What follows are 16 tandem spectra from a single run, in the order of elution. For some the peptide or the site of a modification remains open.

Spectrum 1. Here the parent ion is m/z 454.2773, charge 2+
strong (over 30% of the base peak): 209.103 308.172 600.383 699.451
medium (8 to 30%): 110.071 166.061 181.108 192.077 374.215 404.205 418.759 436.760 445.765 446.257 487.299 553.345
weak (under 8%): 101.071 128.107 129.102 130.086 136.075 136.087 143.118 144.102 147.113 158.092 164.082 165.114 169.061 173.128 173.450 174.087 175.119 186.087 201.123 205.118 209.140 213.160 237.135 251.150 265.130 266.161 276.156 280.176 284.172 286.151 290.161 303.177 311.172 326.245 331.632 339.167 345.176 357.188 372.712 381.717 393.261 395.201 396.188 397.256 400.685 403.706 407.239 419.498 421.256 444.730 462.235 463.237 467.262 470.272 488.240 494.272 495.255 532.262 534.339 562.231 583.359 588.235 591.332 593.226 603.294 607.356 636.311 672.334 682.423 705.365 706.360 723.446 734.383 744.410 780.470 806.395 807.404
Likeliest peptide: AHVILAGAR
Posterior probability: 99%
Calculated mass: 906.5399 Da
Explained intensity: 67%
Order not shown by the fragments: G7-A8
Ions assigned:
imm. H	110.071
y_1-17	158.092
y_1	175.119
a_2	181.108
b_2	209.103
internal-HV-28	209.140
internal-VI	213.160
internal-HV	237.135
a_3	280.176
y_3-17	286.151
b_3-18	290.161
y_3	303.177
b_3	308.172
internal-VIL	326.245
y_4-17	357.188
y_4	374.215
a_4	393.261
y_8^2	418.759
b_4	421.256
prec-17^2	445.765
y_5-17	470.272
y_5	487.299
b_5	534.339
y_6-17	583.359
y_6	600.383
y_7-17	682.423
y_7	699.451

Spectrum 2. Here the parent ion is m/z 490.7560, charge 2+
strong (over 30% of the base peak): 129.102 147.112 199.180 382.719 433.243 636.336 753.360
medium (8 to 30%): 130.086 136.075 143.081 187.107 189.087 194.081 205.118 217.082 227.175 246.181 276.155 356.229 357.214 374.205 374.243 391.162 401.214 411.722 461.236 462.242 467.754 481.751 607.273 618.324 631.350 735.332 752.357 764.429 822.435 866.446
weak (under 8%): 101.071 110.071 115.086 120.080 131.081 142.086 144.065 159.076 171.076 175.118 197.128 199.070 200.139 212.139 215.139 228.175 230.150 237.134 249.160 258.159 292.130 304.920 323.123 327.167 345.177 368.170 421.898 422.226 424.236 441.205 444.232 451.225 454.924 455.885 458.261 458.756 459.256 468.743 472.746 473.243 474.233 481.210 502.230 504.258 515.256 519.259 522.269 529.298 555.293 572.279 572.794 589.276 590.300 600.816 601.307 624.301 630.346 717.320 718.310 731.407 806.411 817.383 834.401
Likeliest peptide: GTK[Carboxymethyl]FDQVK
Posterior probability: 50%
Ions assigned:
imm. Q	101.071
imm. F	120.080
y_1-18	129.102
y_1-17	130.086
a_2	131.081
y_1	147.112
b_2	159.076
y_2	246.181
b_3-18	327.167
b_3	345.177
y_3-18	356.229
y_3-17	357.214
b_6^2	368.170
y_3	374.243
internal-FDQ	391.162
y_6^2	411.722
y_7^2	462.242
b_4-18	474.233
prec-18^2	481.751
b_5	607.273
y_5-18	618.324
y_5	636.336
b_6-18	717.320
b_6-17	718.310
b_6	735.332
y_6	822.435
b_7	834.401

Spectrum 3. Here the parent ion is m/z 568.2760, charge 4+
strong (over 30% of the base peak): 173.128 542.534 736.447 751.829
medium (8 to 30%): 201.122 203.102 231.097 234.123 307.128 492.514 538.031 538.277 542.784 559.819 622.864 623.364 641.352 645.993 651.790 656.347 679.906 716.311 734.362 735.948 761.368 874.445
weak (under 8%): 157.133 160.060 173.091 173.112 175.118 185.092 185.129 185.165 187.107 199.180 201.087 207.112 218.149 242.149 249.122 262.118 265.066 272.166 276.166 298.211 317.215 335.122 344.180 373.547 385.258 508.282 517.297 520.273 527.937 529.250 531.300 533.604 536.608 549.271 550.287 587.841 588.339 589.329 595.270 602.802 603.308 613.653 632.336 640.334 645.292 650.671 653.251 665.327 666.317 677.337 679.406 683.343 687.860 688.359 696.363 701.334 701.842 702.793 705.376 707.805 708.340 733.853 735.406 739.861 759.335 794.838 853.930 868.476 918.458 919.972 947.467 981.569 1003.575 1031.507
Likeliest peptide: FETGEGLEK[Carboxymethyl]KNEDFAAEVAK
Posterior probability: 20%
Competing matches: FETGEGLEKK[Carboxymethyl]NEDFAAEVAK (prob. 20%)
Ions assigned under the best match:
y_2-17	201.122
y_2	218.149
a_2	249.122
y_3	317.215
y_5	517.297
y_6	588.339
y_11-17^2	602.802
y_11-17^2 iso1	603.308
y_18^3	665.327
y_19^3	708.340
y_7	735.406
b_13-18^2	759.335
y_15^2	853.930
y_16^2	918.458

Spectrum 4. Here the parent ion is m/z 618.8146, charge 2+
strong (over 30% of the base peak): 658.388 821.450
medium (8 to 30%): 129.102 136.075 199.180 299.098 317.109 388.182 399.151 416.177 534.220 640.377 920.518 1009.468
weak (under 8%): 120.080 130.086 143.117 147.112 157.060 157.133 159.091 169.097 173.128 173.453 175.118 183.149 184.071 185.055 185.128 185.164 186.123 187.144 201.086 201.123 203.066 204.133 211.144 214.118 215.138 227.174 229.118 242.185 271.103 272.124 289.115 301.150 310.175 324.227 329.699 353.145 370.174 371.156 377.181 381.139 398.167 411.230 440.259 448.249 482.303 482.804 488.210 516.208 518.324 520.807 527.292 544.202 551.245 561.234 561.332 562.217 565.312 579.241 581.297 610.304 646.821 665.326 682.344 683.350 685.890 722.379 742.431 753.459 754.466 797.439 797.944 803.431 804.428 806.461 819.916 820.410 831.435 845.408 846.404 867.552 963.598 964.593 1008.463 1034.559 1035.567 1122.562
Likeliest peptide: N[Deamidated]SNVYPLSSVR
Posterior probability: 95%
Calculated mass: 1235.6146 Da
Explained intensity: 63%
Order not shown by the fragments: N1-S2, S8-V10
Ions assigned:
imm. Y	136.075
internal-LS-28	173.128
y_1	175.118
internal-PL-28	183.149
b_2-18	185.055
internal-NV-28	186.123
internal-LS	201.123
b_2	203.066
internal-PL	211.144
internal-NV	214.118
a_3	289.115
b_3-18	299.098
internal-SNV	301.150
b_3	317.109
y_6^2	329.699
internal-NVY	377.181
a_4	388.182
b_4-18	398.167
b_4-17	399.151
y_7^2	411.230
b_4	416.177
y_4	448.249
a_5	551.245
b_5-18	561.234
y_5	561.332
b_5-17	562.217
b_5	579.241
prec-17^2	610.304
y_6-18	640.377
y_6	658.388
y_7-17	804.428
y_7	821.450
y_8	920.518
y_9	1034.559

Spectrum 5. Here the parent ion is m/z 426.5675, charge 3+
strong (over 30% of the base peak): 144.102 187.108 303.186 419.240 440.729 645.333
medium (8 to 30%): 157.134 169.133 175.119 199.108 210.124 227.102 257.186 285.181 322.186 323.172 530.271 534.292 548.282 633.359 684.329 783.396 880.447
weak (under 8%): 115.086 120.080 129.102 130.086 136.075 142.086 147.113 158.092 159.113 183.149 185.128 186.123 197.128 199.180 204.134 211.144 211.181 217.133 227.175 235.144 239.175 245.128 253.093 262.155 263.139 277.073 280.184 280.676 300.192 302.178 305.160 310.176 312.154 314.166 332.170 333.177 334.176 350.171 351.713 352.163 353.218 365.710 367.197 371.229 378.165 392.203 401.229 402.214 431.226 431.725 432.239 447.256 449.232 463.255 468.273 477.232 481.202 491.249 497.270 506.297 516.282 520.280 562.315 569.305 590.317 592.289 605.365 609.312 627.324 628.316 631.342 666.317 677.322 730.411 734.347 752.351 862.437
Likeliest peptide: AIK[Carboxymethyl]YVPEPFR
Posterior probability: 75%
Ions assigned:
imm. F	120.080
imm. Y	136.075
a_2	157.134
y_1-17	158.092
internal-VP-28	169.133
y_1	175.119
b_2	185.128
internal-VP	197.128
internal-PE-28	199.108
y_3^2	210.124
internal-PF-28	217.133
internal-PE	227.102
internal-YV-28	235.144
internal-PF	245.128
internal-YV	263.139
internal-IK[Carboxymethyl]	300.192
y_2-17	305.160
y_5-18^2	314.166
y_2	322.186
y_5^2	323.172
internal-K[Carboxymethyl]Y	350.171
b_3-18	353.218
b_6^2	365.710
b_3	371.229
y_3-18	401.229
y_3-17	402.214
y_3	419.240
internal-IK[Carboxymethyl]Y	463.255
a_4	506.297
b_4-18	516.282
y_4-18	530.271
b_4	534.292
y_4	548.282
a_5	605.365
y_5-18	627.324
b_5	633.359
y_5	645.333
b_6	730.411

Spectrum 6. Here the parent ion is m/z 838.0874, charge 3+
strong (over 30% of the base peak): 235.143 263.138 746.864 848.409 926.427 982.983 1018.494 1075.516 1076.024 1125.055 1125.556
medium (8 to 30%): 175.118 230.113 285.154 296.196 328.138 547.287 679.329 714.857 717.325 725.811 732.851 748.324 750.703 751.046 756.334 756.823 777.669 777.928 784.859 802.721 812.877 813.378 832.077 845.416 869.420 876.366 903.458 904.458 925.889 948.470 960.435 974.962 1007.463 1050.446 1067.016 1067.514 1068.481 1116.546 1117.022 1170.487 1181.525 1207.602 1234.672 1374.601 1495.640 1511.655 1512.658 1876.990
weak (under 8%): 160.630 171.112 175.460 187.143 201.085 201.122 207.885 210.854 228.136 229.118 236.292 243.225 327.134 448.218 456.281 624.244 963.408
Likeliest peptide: VYVNALNIIHYNHDKYSYER at M+1
Posterior probability: 99%
Calculated mass: 2510.2343 Da
Explained intensity: 57%
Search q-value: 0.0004
Order not shown by the fragments: V1-Y2, Y11-H13, Y16-E19
Ions assigned:
y_1	175.118
a_2	235.143
b_2	263.138
internal-VNA	285.154
internal-YVNA	448.218
b_5	547.287
y_5	717.325
y_11^2	756.334
y_12^2	812.877
y_12^2 iso1	813.378
prec-17^3	832.077
y_6	845.416
y_13^2	869.420
y_14^2	926.427
y_7	960.435
y_15^2	982.983
y_16^2	1018.494
y_17-17^2	1067.016
y_17-17^2 iso1	1067.514
y_17^2	1075.516
y_17^2 iso1	1076.024
y_18-17^2	1116.546
y_18^2	1125.055
y_18^2 iso1	1125.556
y_10	1374.601
y_11	1511.655
y_11 iso1	1512.658

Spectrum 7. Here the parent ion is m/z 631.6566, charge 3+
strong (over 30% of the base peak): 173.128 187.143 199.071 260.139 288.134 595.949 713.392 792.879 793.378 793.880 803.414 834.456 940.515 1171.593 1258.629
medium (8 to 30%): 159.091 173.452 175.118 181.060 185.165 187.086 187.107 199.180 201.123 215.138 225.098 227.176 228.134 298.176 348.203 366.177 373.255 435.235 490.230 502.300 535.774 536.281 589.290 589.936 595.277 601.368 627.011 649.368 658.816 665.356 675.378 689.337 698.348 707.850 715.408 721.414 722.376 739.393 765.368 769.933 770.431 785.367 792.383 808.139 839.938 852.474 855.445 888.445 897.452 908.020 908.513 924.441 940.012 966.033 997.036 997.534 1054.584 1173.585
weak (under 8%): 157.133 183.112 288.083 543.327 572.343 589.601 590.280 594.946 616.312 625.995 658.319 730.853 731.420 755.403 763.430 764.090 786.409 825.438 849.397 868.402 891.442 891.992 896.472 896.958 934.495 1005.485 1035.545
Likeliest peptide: VDYIVAHGIATYVGEER at M+1
Posterior probability: 55%
Ions assigned:
y_1	175.118
a_2	187.107
y_4	490.230
y_5	589.290
y_11^2	616.312
b_8	855.445
y_16-17^2	888.445
y_16^2	896.958
y_8	924.441

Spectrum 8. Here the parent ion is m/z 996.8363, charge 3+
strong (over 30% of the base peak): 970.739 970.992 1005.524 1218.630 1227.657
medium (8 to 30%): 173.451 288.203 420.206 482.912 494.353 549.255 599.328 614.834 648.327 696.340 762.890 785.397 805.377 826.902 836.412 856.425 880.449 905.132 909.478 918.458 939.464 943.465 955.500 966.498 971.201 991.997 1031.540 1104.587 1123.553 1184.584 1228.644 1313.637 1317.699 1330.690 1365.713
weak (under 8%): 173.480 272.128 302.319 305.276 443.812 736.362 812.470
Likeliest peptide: GDTATGANKPATVETGAQVNVPLFVETGDK at M+1
Posterior probability: 90%
Calculated mass: 2986.4884 Da
Explained intensity: 37%
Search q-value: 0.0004
Order not shown by the fragments: G1-V13, T15-G16, A17-Q18, P22-F24, T27-K30
Ions assigned:
y_4	420.206
y_5	549.255
y_6	648.327
b_16^2	736.362
b_18-18^2	826.902
y_18-17^2	943.465
b_21^2	991.997
y_9	1005.524
y_10	1104.587
b_13	1184.584
y_11	1218.630
b_14	1313.637
y_12	1317.699

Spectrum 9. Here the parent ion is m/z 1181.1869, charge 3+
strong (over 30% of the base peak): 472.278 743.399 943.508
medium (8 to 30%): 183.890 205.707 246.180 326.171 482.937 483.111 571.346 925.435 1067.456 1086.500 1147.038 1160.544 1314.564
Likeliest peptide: AKDSEYYVESAEYTNSDN[Deamidated]QDTWTVGDVPEVK at M+1
Posterior probability: 25%
Competing matches: AKDSEYYVESAEYTN[Deamidated]SDNQDTWTVGDVPEVK at M+1 (prob. 25%); AKDSEYYVESAEYTNSDNQ[Deamidated]DTWTVGDVPEVK at M+1 (prob. 5%)
Ions assigned under the best match:
y_2	246.180
internal-VPE	326.171
y_4	472.278
y_5	571.346
y_7	743.399
y_9	943.508
b_9-18	1067.456

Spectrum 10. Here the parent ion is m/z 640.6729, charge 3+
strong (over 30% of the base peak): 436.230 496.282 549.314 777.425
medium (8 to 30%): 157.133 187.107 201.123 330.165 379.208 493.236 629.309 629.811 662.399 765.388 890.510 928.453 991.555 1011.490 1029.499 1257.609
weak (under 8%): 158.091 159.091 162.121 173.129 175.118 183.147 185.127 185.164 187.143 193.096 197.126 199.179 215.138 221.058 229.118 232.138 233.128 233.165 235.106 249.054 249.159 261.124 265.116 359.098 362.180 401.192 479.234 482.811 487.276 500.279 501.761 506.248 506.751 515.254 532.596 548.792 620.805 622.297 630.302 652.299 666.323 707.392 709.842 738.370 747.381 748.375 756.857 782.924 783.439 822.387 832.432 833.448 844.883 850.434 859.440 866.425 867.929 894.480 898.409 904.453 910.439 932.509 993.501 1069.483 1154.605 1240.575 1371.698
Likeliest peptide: LAENHTVYTIDLLGFGR at M+1
Posterior probability: 99%
Calculated mass: 1917.9949 Da
Explained intensity: 73%
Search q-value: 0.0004
Order not shown by the fragments: L1-A2, E3-T6
Ions assigned:
a_2	157.133
y_1-17	158.091
internal-TV-28	173.129
y_1	175.118
b_2	185.127
internal-TI-28	187.143
internal-TI-18	197.126
internal-TV	201.123
internal-TI	215.138
internal-ID	229.118
y_2	232.138
internal-YT	265.116
internal-TID	330.165
y_3-17	362.180
y_3	379.208
y_4	436.230
y_9-18^2	487.276
y_9^2	496.282
b_9-18^2	506.248
b_9-18^2 iso1	506.751
b_9^2	515.254
y_5	549.314
b_11^2	629.309
b_11^2 iso1	629.811
y_6	662.399
b_6	666.323
b_7-18	747.381
b_7	765.388
y_7	777.425
y_8	890.510
b_8-18	910.439
b_8	928.453
y_9	991.555
b_9-18	1011.490
b_9	1029.499
b_11-17	1240.575
b_11	1257.609

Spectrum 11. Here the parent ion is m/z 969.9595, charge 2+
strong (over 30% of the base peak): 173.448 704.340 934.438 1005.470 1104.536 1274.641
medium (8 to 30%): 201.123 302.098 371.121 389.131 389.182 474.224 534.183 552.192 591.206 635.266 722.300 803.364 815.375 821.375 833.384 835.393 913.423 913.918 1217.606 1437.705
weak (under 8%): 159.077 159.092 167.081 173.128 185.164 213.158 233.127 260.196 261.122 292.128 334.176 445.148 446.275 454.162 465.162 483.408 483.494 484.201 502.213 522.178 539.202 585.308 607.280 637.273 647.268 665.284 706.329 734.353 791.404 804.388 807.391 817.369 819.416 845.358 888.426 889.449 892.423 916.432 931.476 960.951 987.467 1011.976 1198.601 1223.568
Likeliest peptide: ISN[+0.9840]GEYGLVATEPC[+58.0055]WIK
Posterior probability: 90%
Ions assigned:
imm. W	159.092
a_2	173.128
internal-LV-28	185.164
b_2	201.123
internal-LV	213.158
y_2	260.196
internal-N[+0.9840]GE	302.098
internal-YGL	334.176
internal-SN[+0.9840]GE	389.131
y_3	446.275
internal-N[+0.9840]GEY	465.162
b_5-18	484.201
b_5	502.213
y_4	607.280
b_6-18	647.268
b_6	665.284
y_5	704.340
b_7	722.300
a_8	807.391
y_6-18	815.375
b_8-18	817.369
y_6	833.384
b_8	835.393
y_16^2	913.423
y_16^2 iso1	913.918
b_9-18	916.432
b_9	934.438
prec-18^2	960.951
b_10-18	987.467
b_10	1005.470
y_9	1104.536
y_10	1217.606
y_11	1274.641
y_12	1437.705

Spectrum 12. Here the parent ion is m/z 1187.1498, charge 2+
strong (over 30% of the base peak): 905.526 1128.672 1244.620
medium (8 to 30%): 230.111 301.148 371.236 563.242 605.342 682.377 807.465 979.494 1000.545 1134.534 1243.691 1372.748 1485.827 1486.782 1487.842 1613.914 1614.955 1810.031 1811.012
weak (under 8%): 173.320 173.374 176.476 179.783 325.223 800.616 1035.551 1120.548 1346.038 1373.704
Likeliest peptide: TQAFDPARLEDPSLIIYAPVR at M+1
Posterior probability: 90%
Calculated mass: 2371.2536 Da
Explained intensity: 54%
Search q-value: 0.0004
Order not shown by the fragments: T1-Q2, F4-D5, P6-R8, P12-I16, Y17-A18, P19-R21
Ions assigned:
b_2	230.111
b_3	301.148
y_3	371.236
b_5	563.242
y_5	605.342
y_16^2	905.526
y_10	1128.672
y_11	1243.691
y_12	1372.748
y_13	1485.827
y_16	1810.031

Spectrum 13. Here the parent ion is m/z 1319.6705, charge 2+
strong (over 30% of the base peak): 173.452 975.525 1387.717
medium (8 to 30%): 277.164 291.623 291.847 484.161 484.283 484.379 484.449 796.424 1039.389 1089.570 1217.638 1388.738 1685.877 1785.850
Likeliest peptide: IAETYGGM[Oxidation]INAIGLQNPGIDVFTAR at M+1
Posterior probability: 60%
Ions assigned:
y_9	975.525
y_10	1089.570
y_11	1217.638
y_13	1387.717
y_16	1685.877

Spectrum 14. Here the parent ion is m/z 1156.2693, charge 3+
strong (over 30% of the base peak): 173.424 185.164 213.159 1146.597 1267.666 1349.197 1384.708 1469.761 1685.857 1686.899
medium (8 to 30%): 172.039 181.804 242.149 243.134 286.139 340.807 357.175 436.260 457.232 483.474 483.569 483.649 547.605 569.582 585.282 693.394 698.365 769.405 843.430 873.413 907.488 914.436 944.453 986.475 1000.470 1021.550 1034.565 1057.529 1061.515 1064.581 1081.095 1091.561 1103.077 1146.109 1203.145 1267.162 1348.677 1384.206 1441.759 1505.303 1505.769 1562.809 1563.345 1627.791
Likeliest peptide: VLEDAGLAYEIYSN[Deamidated]IKPNPTIENVQTGVAAFK at M+1
Posterior probability: 75%
Competing matches: VLEDAGLAYEIYSNIKPNPTIENVQTGVAAFK at M+2 (prob. 10%)
Ions assigned under the best match:
a_2	185.164
b_2	213.159
internal-AGL	242.149
internal-LE	243.134
internal-IEN	357.175
y_4	436.260
b_4	457.232
b_6	585.282
y_7	693.394
b_7	698.365
b_8	769.405
y_16^2	843.430
y_17^2	907.488
y_19^2	1021.550
y_10	1034.565
b_10	1061.515
y_21^2	1146.597
y_22^2	1203.145
y_23^2	1267.666
y_24^2	1349.197
y_25^2	1384.708
y_27^2	1469.761
y_28^2	1505.303
y_29^2	1562.809
y_16	1685.857

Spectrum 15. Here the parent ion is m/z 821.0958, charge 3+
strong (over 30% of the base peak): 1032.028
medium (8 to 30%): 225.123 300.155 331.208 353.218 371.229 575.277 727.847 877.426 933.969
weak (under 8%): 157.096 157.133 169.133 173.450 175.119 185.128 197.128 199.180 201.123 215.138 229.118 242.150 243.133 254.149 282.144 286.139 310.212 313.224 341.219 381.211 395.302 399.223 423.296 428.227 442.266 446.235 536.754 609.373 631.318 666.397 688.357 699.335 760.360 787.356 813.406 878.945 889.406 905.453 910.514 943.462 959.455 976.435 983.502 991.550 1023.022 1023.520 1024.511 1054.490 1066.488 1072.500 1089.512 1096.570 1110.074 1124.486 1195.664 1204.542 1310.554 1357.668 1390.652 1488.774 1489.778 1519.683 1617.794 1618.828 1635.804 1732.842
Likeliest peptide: ELGVPVLLWGPLDERPDEN[Deamidated]GVR
Posterior probability: 99%
Calculated mass: 2460.2649 Da
Explained intensity: 77%
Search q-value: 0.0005
Order not shown by the fragments: E1-L2, L8-W9, P11-D13, P16-D17, G20-V21
Ions assigned:
internal-GV	157.096
internal-VP-28	169.133
y_1	175.119
internal-VP	197.128
internal-LD-28	201.123
a_2	215.138
b_2-18	225.123
internal-LD	229.118
b_2	243.133
internal-GVP	254.149
b_3-18	282.144
b_3	300.155
internal-PVL	310.212
y_3	331.208
internal-GVPV	353.218
a_4	371.229
b_4-18	381.211
b_4	399.223
internal-PVLL	423.296
y_4-18	428.227
y_4	446.235
y_9^2	536.754
y_5	575.277
internal-PVLLW	609.373
internal-PVLLWG	666.397
y_12^2	699.335
y_13^2	727.847
y_7	787.356
y_15^2	877.426
y_16^2	933.969
y_8	943.462
y_17^2	983.502
y_18-18^2	1023.022
y_18-17^2	1023.520
y_18^2	1032.028
y_9-18	1054.490
y_9	1072.500
y_20^2	1110.074

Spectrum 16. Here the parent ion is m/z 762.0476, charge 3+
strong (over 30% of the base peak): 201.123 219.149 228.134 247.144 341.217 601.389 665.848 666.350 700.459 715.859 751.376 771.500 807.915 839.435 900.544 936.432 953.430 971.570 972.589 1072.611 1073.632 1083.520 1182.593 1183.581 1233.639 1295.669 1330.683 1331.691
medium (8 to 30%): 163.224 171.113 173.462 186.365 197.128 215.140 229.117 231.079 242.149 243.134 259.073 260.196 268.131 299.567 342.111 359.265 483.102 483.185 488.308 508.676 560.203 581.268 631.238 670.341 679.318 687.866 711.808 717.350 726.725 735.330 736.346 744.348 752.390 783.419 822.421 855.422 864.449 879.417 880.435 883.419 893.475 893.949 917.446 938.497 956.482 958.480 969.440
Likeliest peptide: VFAGDSTGFAPC[+58.0055]TAEAVIEVLK at M+1
Posterior probability: 90%
Ions assigned:
a_2	219.149
b_2	247.144
y_2	260.196
y_3	359.265
y_4	488.308
internal-PC[+58.0055]TAE	560.203
y_5	601.389
internal-PC[+58.0055]TAEA	631.238
y_12^2	665.848
y_12^2 iso1	666.350
y_6	700.459
b_8	735.330
y_7	771.500
y_8	900.544
b_10	953.430
y_9	971.570
y_10	1072.611
y_21-18^2	1083.520
y_11	1233.639
y_12	1330.683
y_12 iso1	1331.691

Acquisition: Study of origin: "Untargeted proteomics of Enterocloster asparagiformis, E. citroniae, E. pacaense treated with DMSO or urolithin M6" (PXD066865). Sample conditions: material: cell lysate; treatment: vehicle (DMSO); time: 4 h. The peptides come from proteins digested with trypsin. MS instrument: Orbitrap Fusion.